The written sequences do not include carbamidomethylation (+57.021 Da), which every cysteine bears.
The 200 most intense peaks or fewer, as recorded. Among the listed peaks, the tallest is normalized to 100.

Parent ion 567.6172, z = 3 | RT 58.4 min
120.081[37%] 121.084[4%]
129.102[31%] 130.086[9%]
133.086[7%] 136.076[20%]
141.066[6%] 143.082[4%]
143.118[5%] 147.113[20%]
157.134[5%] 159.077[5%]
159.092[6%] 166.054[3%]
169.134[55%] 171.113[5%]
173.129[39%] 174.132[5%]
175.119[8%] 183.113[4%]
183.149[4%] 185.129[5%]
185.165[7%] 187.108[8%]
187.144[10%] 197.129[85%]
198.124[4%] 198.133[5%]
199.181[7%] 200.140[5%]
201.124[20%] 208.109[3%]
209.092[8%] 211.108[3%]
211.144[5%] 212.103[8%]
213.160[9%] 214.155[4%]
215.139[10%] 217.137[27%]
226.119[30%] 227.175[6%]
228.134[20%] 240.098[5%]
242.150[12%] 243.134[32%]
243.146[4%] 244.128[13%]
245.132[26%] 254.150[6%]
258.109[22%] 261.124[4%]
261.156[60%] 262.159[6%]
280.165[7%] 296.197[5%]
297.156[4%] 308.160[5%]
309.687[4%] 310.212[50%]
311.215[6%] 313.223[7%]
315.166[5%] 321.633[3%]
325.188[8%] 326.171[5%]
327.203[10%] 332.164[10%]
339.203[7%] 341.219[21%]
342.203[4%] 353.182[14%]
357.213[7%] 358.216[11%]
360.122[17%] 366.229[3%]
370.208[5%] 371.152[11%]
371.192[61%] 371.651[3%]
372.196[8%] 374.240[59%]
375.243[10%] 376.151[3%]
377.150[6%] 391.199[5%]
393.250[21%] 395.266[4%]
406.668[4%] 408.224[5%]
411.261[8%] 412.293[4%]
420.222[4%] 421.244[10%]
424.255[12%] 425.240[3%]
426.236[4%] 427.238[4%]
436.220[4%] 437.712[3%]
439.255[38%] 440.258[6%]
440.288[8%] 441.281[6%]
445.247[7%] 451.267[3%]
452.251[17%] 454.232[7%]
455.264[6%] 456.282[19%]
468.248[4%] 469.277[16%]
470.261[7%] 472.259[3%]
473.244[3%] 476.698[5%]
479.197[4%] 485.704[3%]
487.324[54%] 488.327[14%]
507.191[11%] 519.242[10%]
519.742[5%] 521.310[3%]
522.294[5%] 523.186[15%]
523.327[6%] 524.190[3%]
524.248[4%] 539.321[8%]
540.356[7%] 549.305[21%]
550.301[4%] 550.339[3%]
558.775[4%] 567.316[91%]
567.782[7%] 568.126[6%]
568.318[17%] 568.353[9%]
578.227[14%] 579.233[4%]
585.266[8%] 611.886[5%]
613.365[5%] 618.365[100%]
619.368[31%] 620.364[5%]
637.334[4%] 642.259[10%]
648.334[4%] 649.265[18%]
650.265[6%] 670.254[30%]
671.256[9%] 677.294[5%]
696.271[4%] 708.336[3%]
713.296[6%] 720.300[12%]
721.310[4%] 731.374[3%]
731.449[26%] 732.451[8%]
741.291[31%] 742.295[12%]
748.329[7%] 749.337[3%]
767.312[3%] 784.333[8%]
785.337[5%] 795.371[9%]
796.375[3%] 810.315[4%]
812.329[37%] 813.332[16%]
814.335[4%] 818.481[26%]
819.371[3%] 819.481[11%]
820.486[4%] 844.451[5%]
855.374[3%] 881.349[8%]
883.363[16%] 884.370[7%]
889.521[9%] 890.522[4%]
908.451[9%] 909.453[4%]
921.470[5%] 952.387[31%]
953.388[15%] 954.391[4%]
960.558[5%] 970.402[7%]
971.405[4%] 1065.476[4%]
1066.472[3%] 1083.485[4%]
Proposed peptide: YPDM[Oxidation]FAAASLMILNK (confidence 99%)
Modifications: oxidation on M4 | Monoisotopic mass: 1699.8314 Da | Precursor mass error: -0.9 ppm | Backbone bonds with an ion: 13 of 14 | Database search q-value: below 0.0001 | Source protein: Hydrogenase maturation factor HypB (hypB, P31902) | Species: Cupriavidus necator | Neutral mass: 1699.830 Da
Explained peaks: [(147.113, "y1"), (261.156, "y2"), (374.240, "y3"), (487.324, "y4"), (618.365, "y5"), (309.687, "y5^2"), (731.449, "y6"), (366.229, "y6^2"), (818.481, "y7"), (889.521, "y8"), (960.558, "y9"), (261.124, "b2"), (376.151, "b3"), (523.186, "b4"), (670.254, "b5"), (741.291, "b6"), (812.329, "b7"), (883.363, "b8"), (970.402, "b9"), (1083.485, "b10"), (129.102, "y1-H2O"), (130.086, "y1-NH3"), (243.146, "y2-H2O"), (244.128, "y2-NH3"), (357.213, "y3-NH3"), (677.294, "b6-CH4SO"), (748.329, "b7-CH4SO"), (819.371, "b8-CH4SO"), (952.387, "b9-H2O"), (1065.476, "b10-H2O"), (642.259, "a5"), (713.296, "a6"), (784.333, "a7"), (855.374, "a8"), (332.164, "SLM internal"), (341.219, "ILN internal"), (358.216, "LMI internal"), (360.122, "PDM[Oxidation] internal"), (445.247, "SLMI internal"), (472.259, "MILN internal"), (507.191, "PDM[Oxidation]F internal"), (578.227, "PDM[Oxidation]FA internal"), (649.265, "PDM[Oxidation]FAA internal"), (120.081, "immonium F"), (136.076, "immonium Y"), (121.084, "immonium F+i"), (262.159, "y2+i"), (375.243, "y3+i"), (488.327, "y4+i"), (524.190, "b4+i"), (579.233, "PDM[Oxidation]FA internal+i"), (619.368, "y5+i"), (650.265, "PDM[Oxidation]FAA internal+i"), (671.256, "b5+i"), (732.451, "y6+i"), (742.295, "b6+i"), (749.337, "b7-CH4SO+i"), (785.337, "a7+i"), (813.332, "b7+i"), (814.335, "b7+2i"), (819.481, "y7+i"), (820.486, "y7+2i"), (884.370, "b8+i"), (890.522, "y8+i"), (953.388, "b9-H2O+i"), (954.391, "b9-H2O+2i"), (971.405, "b9+i"), (1066.472, "b10-H2O+i")]
Likely also present: AVAFMMDDALLYGER (3+), giving b2 171.113, y1 175.119, b3 242.150, y4 524.248, y5 637.334, b8 881.349

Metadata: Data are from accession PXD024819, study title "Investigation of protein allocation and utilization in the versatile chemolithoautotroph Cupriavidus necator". Derived from Cupriavidus necator H16. Sample details: strain: H16 (DSM 428); genome: GCA_000009285.2; material: whole cells; setting: chemostat steady state; medium: minimal medium, ammonium limitation (fructose carbon source); dilution rate: 0.25 per hour. Digestion: trypsin. Spectra from Q Exactive HF, fragmentation method HCD.